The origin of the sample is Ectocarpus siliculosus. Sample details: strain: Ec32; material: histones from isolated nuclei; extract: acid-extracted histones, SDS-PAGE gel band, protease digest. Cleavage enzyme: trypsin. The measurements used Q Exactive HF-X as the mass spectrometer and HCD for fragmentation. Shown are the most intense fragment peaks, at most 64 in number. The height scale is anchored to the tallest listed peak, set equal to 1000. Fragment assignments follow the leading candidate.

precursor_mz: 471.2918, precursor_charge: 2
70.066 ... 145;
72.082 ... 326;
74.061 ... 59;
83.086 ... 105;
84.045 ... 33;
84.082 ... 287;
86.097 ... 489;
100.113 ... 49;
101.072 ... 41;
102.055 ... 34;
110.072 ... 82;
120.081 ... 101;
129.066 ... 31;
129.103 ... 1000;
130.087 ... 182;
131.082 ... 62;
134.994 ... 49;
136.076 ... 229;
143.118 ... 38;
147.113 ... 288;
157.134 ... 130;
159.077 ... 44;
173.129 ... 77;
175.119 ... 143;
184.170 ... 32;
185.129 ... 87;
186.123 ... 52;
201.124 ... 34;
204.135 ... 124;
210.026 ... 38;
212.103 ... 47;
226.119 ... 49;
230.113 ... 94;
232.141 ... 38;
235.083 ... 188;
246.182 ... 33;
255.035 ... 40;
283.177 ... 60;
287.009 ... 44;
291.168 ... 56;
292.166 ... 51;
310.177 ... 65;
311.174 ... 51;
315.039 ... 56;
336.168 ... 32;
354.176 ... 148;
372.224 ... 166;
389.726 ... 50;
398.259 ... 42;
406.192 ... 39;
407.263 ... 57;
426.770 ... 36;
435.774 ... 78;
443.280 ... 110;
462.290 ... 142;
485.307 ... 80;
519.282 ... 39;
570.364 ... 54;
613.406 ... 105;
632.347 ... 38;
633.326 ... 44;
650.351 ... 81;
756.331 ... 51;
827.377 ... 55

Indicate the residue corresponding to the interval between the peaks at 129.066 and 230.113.
For a gap of 101.047, the match is threonine (T), with residue mass 101.048.

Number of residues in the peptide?
Residues: 10.

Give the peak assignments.
y1: 147.11
y2: 204.14
y4: 372.22
y5: 485.31
y6: 613.41
y8^2: 407.26
y9^2: 435.77
b2: 129.07
b3: 230.11
b6: 570.36
y1-18: 129.10
y1-17: 130.09
y2-18: 186.12
y8-18^2: 398.26
y9-18^2: 426.77
b3-18: 212.10
b4-18: 311.17
b9-17^2: 389.73
a2: 101.07
precursor-18^2: 462.29
PAG internal: 226.12
immonium P: 70.07
immonium V: 72.08
immonium T: 74.06
immonium K-17: 84.08
immonium L/I: 86.10

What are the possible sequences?
AGTVKLPAGK, 99%

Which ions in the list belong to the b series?
b2, b3 and b6.